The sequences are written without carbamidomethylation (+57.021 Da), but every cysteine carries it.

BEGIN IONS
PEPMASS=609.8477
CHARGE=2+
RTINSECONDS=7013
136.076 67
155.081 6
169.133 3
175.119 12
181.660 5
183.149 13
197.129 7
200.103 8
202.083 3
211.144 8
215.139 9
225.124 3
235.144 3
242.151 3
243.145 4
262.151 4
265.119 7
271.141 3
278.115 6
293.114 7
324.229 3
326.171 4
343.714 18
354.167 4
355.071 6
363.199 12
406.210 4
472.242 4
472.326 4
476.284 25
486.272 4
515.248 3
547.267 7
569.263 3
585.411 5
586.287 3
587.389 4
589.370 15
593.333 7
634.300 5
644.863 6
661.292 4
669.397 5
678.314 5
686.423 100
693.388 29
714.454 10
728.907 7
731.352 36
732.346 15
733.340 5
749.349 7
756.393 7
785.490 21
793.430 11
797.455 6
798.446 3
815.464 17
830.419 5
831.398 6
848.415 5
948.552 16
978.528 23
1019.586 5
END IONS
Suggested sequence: AGAAYAELALLR
Reliability: confident, 99%
Not ruled out: none close
PTMs: none; Formula: C55H91N15O16; Calculated monoisotopic mass: 1217.6768 Da; Matched intensity: 23%; Species: Mycobacterium tuberculosis; Residues the ladder does not order: A1-A3, A9-L11
Peaks accounted for: 136.076 [imm(Y)], 175.119 [y1], 200.103 [b3], 243.145 [a4], 271.141 [b4], 472.326 [y4], 585.411 [y5], 714.454 [y6], 785.490 [y7], 948.552 [y8], 1019.586 [y9]

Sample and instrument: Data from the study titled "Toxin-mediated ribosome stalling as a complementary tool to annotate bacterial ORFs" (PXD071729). The sample material stems from Mycobacterium tuberculosis H37Rv. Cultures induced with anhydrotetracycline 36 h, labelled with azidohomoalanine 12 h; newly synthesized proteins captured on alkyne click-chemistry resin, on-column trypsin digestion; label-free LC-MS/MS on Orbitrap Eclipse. Digested with trypsin. Instrument of acquisition: Orbitrap Eclipse.